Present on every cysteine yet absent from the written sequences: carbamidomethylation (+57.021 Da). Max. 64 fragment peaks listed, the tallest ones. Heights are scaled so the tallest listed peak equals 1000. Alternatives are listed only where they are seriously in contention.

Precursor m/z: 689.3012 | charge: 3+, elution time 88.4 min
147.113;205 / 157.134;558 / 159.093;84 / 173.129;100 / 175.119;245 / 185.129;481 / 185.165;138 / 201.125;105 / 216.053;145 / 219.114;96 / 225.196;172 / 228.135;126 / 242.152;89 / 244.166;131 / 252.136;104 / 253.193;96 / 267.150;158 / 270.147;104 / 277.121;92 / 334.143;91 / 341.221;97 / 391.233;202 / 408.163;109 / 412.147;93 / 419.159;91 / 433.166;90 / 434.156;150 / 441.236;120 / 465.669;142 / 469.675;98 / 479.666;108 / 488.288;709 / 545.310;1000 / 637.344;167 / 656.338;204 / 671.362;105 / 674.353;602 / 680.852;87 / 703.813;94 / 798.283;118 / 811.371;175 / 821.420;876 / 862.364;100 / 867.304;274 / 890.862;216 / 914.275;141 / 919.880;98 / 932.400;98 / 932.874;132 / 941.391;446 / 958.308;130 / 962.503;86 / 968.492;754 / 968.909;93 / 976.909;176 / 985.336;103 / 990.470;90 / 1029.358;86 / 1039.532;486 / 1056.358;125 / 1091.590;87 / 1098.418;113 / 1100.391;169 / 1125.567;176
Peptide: not identified
Neutral mass: 2064.882 Da

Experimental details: The specimen is from Mus musculus. Proteolysis was carried out with trypsin. The technique used to fragment the peptides was HCD.